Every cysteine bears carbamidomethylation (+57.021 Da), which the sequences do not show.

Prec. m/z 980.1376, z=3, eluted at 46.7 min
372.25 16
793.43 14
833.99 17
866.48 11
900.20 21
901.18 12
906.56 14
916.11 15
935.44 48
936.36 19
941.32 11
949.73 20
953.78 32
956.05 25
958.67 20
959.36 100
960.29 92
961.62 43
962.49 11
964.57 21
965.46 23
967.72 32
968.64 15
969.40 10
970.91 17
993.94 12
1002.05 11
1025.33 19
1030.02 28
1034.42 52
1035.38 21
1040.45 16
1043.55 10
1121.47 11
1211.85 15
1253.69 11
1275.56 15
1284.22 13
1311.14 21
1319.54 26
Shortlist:
1. [Carbamyl]-NHKEEMSQLTGQNSGDVNVEINVAPGK, speculative
Annotation:
372.25 16 "y4"
793.43 14 "n/a"
833.99 17 "b15-H2O^2"
866.48 11 "n/a"
900.20 21 "y18^2"
901.18 12 "n/a"
906.56 14 "n/a"
916.11 15 "n/a"
935.44 48 "n/a"
936.36 19 "n/a"
941.32 11 "n/a"
949.73 20 "b17^2"
953.78 32 "n/a"
956.05 25 "n/a"
958.67 20 "n/a"
959.36 100 "n/a"
960.29 92 "n/a"
961.62 43 "n/a"
962.49 11 "n/a"
964.57 21 "n/a"
965.46 23 "n/a"
967.72 32 "n/a"
968.64 15 "n/a"
969.40 10 "n/a"
970.91 17 "n/a"
993.94 12 "n/a"
1002.05 11 "n/a"
1025.33 19 "n/a"
1030.02 28 "n/a"
1034.42 52 "n/a"
1035.38 21 "n/a"
1040.45 16 "y10"
1043.55 10 "n/a"
1121.47 11 "n/a"
1211.85 15 "n/a"
1253.69 11 "n/a"
1275.56 15 "n/a"
1284.22 13 "b23^2"
1311.14 21 "n/a"
1319.54 26 "b24^2"

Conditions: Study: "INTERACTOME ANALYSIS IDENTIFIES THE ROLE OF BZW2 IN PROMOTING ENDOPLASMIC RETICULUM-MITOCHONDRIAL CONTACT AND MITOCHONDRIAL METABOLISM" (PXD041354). The sample comes from Homo sapiens. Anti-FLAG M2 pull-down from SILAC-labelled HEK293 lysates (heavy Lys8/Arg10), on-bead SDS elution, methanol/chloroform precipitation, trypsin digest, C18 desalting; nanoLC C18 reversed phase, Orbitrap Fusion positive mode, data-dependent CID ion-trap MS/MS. Digestion: trypsin. MS/MS on Orbitrap Fusion, fragmentation by CID. Fragment masses are of low resolution, good to about 0.5 m/z.